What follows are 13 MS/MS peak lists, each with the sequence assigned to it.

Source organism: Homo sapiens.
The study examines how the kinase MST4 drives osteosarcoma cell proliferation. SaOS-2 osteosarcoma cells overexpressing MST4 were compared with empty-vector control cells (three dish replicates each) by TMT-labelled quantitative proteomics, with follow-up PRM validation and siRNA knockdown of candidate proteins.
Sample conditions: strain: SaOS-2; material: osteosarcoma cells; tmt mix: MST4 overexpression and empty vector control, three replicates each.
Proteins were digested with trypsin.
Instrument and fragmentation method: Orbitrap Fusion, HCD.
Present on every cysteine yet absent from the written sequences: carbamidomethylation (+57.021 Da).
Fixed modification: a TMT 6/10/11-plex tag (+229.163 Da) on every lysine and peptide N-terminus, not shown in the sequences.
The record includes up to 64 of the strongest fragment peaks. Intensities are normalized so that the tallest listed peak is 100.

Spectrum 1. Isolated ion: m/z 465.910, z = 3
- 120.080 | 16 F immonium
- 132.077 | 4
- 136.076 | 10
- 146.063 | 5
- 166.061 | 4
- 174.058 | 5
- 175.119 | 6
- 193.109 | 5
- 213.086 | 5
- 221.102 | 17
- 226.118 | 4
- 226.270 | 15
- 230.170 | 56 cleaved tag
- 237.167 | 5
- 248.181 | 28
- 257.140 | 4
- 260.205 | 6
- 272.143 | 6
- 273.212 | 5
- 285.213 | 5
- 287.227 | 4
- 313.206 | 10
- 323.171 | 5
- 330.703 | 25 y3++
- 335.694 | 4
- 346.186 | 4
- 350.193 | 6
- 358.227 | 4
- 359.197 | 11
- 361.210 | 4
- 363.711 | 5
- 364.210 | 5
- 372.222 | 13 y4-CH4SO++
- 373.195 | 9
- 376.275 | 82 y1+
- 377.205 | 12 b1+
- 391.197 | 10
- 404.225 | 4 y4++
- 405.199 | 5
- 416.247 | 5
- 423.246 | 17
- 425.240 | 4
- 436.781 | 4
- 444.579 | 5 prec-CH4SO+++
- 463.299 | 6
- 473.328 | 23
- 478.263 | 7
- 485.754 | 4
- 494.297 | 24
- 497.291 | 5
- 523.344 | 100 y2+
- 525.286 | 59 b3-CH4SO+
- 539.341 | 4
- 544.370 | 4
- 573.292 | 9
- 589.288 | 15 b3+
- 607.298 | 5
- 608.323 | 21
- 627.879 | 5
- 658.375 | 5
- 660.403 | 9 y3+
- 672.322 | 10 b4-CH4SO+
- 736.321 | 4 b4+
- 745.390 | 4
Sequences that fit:
1) M(ox)PDM(ox)HFK (prob. 99%)

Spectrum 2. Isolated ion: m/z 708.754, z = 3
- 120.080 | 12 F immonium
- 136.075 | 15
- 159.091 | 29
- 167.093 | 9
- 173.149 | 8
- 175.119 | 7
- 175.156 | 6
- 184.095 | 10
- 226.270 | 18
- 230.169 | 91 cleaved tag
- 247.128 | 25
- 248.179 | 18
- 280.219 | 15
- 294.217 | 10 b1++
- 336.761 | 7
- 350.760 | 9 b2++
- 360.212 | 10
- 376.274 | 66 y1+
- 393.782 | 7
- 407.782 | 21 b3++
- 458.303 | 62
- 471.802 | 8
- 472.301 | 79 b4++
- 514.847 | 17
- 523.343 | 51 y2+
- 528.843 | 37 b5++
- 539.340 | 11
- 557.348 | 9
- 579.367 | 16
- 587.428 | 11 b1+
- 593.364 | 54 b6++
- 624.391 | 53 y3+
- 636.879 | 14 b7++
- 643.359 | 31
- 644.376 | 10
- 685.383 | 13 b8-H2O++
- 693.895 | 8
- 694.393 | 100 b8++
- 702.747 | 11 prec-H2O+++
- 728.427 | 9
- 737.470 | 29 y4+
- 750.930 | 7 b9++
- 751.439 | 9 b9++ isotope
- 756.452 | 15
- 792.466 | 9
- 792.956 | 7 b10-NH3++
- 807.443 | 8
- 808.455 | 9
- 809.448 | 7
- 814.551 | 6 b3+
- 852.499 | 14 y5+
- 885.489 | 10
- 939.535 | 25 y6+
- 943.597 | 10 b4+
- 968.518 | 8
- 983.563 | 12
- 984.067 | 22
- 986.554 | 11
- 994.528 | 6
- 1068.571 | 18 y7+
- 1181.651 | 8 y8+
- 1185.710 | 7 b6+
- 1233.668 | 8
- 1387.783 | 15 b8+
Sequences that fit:
1) KLNELESDLTFK (prob. 99%)

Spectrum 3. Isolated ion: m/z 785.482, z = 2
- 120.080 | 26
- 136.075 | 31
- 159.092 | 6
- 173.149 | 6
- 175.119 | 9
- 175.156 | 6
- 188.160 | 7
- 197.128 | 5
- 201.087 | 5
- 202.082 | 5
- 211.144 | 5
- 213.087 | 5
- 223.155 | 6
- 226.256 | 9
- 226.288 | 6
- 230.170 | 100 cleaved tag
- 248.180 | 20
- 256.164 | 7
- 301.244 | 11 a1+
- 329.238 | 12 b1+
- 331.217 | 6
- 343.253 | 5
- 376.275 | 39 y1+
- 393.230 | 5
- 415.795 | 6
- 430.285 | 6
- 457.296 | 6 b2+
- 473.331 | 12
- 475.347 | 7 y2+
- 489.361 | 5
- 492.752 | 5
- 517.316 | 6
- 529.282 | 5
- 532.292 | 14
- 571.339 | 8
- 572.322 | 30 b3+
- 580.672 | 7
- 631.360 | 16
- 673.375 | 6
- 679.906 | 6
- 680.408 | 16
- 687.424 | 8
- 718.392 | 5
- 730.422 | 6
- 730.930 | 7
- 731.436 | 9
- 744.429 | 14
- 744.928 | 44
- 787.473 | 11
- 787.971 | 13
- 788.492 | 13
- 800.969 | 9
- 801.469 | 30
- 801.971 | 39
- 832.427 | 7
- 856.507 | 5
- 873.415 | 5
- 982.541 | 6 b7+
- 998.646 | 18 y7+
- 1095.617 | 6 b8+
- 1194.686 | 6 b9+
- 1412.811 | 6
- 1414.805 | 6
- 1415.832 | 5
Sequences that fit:
1) VQDPLAELVK (prob. 99%)

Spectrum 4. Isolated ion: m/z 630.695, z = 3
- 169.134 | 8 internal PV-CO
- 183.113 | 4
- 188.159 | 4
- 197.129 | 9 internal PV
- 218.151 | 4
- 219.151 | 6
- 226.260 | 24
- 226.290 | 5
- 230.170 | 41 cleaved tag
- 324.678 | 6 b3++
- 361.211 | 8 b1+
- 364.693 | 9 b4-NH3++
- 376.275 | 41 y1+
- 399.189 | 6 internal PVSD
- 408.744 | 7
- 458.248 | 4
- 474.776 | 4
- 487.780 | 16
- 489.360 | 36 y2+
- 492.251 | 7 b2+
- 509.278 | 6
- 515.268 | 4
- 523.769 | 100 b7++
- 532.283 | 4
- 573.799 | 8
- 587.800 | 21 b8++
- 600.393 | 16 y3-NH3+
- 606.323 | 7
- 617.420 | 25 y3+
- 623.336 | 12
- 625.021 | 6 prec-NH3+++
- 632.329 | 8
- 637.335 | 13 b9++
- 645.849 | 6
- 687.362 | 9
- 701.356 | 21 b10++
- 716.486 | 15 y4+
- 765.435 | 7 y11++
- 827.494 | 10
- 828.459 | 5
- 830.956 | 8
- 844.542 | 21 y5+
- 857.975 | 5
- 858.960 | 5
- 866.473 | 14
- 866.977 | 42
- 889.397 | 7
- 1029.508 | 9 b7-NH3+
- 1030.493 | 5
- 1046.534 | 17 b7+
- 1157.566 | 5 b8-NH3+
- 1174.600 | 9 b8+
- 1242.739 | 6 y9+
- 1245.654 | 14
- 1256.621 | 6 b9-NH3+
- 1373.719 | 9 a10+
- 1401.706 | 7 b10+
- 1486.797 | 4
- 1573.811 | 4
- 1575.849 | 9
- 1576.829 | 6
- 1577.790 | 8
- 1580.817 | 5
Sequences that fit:
1) MMRPVSDQVQIK (prob. 99%)

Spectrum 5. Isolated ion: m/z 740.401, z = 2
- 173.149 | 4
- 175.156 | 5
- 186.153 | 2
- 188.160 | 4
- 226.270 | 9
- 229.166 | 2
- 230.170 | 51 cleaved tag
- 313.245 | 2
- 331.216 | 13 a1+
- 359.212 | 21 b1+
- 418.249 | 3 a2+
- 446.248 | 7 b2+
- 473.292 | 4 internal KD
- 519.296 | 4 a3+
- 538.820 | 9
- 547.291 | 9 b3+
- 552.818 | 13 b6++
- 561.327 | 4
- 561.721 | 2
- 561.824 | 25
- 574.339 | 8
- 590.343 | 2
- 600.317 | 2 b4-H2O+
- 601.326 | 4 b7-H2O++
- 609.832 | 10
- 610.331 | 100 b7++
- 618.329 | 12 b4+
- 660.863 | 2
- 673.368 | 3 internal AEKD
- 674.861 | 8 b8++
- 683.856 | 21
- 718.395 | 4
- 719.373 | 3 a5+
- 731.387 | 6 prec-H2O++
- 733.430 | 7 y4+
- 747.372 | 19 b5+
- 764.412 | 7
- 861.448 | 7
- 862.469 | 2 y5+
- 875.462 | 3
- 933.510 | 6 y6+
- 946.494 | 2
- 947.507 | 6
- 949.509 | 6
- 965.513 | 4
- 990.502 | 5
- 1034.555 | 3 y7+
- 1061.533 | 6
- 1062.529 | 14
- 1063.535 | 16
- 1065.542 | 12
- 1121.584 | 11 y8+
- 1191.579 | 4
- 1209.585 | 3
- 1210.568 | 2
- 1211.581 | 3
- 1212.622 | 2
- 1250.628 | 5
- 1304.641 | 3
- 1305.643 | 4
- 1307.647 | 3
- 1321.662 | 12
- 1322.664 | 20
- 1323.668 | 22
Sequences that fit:
1) ESTAEKDEL (prob. 99%)

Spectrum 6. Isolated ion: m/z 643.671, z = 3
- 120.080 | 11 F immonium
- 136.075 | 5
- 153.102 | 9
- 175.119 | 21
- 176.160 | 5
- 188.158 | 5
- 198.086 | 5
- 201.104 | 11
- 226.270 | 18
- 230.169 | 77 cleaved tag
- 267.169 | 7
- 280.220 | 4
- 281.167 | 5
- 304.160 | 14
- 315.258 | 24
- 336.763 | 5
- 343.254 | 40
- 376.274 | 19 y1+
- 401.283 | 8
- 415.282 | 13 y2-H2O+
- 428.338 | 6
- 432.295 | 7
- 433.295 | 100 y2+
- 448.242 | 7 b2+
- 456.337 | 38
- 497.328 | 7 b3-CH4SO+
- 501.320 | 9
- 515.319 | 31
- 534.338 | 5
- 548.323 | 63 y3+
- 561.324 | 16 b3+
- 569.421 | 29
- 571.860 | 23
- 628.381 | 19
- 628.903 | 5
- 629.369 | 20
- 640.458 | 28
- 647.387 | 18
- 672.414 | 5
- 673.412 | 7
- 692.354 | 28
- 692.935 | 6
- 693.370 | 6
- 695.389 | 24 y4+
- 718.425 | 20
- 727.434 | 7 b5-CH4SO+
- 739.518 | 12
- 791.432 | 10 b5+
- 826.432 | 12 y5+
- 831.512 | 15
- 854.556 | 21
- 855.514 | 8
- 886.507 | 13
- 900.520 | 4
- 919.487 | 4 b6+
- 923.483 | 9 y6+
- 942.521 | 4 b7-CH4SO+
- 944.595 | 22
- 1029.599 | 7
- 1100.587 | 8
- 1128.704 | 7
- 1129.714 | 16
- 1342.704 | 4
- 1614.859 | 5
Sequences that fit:
1) M(ox)AIMVQSPMFDGK (prob. 99%)

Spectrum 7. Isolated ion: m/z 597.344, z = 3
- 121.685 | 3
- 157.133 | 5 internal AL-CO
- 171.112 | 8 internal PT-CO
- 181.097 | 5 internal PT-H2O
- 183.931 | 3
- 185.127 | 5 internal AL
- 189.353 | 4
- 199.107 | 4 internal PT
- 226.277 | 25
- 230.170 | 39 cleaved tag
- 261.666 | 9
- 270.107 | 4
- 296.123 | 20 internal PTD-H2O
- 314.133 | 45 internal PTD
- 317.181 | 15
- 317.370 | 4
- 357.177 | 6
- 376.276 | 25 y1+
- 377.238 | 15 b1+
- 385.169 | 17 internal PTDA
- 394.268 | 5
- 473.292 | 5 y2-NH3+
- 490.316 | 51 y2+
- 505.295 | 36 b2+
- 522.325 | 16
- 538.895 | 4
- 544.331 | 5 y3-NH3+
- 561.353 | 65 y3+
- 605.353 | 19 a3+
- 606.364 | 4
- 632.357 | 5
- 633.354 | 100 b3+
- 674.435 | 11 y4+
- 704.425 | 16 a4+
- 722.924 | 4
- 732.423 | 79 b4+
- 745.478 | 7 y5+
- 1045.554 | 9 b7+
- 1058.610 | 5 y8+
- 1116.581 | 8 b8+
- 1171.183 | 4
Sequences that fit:
1) FQQVPTDALANK (prob. 99%)

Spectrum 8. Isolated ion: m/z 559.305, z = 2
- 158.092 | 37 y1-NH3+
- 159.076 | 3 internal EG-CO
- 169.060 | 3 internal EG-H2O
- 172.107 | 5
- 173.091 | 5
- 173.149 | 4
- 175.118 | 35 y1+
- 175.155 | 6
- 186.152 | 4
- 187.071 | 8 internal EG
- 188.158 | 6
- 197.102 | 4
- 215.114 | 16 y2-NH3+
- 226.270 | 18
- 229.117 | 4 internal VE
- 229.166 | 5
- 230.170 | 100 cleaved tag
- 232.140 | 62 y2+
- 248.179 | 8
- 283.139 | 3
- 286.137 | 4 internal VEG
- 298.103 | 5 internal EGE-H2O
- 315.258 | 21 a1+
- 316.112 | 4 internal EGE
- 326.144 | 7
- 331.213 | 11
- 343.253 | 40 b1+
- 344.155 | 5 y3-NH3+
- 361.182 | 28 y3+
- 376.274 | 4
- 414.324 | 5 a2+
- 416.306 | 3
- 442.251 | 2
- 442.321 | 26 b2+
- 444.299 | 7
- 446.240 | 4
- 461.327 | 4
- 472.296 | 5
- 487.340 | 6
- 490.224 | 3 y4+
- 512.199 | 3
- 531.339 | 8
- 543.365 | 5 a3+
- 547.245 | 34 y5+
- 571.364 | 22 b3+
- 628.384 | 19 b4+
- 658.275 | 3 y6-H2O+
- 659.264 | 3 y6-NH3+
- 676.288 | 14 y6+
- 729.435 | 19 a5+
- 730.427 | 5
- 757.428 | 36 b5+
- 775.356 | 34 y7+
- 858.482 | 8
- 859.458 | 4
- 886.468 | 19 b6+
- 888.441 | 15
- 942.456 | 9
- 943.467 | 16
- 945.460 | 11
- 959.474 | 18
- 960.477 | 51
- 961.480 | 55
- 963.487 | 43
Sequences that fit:
1) LVEGEEGR (prob. 99%)

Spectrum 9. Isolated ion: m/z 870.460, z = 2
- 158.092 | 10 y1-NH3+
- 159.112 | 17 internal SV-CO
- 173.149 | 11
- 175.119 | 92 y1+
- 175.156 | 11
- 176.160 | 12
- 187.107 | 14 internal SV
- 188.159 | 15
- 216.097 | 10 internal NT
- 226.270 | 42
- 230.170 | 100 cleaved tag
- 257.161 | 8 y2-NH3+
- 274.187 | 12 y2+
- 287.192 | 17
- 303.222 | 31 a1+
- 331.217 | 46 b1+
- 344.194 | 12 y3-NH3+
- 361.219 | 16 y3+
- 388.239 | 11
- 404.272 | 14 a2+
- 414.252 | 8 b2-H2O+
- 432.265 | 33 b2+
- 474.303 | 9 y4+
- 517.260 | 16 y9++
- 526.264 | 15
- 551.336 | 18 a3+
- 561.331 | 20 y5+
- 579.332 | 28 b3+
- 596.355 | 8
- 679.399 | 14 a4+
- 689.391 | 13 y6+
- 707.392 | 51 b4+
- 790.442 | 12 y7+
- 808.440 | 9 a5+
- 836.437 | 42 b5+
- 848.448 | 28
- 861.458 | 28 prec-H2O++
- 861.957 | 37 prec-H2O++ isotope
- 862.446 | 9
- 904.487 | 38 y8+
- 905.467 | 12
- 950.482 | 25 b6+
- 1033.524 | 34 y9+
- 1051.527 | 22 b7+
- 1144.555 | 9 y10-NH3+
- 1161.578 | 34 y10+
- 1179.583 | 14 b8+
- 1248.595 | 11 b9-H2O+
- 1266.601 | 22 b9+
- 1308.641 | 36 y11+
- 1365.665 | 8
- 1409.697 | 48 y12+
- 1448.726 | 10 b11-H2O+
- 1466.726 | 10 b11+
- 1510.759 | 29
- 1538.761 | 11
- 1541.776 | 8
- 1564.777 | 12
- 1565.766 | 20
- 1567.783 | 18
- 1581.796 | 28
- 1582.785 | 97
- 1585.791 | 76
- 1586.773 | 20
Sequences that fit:
1) TTFQENTQSISVR (prob. 99%)

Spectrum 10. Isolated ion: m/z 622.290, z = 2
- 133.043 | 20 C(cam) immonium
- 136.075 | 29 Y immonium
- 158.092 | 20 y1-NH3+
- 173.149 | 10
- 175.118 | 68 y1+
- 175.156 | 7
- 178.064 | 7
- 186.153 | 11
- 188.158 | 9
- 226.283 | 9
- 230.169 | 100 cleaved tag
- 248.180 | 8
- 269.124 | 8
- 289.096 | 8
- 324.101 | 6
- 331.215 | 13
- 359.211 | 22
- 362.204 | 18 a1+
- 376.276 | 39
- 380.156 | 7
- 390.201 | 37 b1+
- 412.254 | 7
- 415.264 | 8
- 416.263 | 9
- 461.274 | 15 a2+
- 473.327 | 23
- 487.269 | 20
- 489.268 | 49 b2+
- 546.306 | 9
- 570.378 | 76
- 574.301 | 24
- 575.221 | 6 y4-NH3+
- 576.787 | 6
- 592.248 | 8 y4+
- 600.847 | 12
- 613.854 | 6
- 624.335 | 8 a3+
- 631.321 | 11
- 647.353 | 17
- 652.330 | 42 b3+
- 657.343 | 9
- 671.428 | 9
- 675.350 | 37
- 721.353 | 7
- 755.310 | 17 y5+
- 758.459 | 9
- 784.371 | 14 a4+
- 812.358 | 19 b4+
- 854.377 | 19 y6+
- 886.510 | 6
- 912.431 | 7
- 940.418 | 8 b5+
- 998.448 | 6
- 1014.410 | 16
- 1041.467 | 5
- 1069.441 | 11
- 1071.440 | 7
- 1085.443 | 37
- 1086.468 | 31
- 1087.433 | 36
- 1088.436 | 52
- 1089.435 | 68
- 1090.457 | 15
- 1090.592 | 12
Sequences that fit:
1) CVYCQER (prob. 99%)

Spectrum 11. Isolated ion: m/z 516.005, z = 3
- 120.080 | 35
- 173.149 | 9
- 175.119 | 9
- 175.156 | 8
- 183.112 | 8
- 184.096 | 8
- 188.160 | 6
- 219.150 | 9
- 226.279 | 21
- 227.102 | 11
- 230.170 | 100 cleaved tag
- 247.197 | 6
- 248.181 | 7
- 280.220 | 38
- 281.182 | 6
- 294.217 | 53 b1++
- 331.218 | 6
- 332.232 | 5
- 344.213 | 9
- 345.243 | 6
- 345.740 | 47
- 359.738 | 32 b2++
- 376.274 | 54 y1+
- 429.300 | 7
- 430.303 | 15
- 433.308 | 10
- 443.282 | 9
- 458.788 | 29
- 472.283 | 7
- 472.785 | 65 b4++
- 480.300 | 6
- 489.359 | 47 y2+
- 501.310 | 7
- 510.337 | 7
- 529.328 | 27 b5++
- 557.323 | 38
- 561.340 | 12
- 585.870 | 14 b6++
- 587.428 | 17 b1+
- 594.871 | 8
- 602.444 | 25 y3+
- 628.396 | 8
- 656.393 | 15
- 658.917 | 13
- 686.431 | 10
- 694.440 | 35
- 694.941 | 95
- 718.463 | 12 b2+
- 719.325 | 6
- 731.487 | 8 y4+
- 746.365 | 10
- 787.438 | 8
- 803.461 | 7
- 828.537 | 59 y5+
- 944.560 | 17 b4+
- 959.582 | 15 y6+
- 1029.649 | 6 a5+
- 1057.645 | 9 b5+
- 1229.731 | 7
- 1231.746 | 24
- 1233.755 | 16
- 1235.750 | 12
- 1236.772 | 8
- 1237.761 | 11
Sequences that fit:
1) KMPEILK (prob. 99%)

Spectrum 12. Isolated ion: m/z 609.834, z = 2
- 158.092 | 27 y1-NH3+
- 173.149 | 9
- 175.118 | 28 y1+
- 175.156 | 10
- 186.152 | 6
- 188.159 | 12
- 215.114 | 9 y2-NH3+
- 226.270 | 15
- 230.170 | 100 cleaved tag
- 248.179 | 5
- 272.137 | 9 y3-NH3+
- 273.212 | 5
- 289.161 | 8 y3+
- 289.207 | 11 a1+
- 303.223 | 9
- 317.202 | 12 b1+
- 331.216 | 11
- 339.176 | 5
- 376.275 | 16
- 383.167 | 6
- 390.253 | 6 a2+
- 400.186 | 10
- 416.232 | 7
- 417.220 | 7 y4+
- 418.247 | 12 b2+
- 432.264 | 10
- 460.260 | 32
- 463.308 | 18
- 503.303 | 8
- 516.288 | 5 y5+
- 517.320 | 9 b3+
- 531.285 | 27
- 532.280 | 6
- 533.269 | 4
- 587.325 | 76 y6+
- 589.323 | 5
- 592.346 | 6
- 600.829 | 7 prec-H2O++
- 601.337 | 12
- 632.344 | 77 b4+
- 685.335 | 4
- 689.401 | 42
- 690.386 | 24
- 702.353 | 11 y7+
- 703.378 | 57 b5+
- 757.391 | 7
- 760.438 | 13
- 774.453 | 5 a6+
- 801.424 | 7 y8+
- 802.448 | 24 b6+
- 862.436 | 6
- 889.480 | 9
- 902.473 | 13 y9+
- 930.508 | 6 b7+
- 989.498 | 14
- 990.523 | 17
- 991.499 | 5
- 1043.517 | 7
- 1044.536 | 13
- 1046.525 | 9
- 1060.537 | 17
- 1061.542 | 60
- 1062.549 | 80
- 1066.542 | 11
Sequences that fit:
1) STVDAVQGGR (prob. 99%)

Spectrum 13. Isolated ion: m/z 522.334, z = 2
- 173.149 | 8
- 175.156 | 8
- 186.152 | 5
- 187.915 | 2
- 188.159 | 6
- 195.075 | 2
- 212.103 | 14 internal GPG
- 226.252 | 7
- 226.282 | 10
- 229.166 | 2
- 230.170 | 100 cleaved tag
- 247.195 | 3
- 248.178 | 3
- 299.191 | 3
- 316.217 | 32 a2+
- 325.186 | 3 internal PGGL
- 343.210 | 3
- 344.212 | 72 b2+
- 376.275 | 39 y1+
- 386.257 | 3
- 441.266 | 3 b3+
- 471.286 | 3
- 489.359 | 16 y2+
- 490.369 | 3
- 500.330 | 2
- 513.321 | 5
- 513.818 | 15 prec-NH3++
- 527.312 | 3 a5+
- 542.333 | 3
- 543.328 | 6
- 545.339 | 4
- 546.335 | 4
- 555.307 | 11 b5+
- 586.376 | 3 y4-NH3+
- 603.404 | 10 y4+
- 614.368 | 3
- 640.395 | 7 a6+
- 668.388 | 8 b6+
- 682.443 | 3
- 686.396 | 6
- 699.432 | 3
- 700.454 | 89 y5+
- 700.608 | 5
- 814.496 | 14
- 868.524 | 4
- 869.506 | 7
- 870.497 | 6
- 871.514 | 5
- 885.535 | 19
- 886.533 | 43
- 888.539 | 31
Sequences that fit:
1) GGPGGLK (prob. 85%)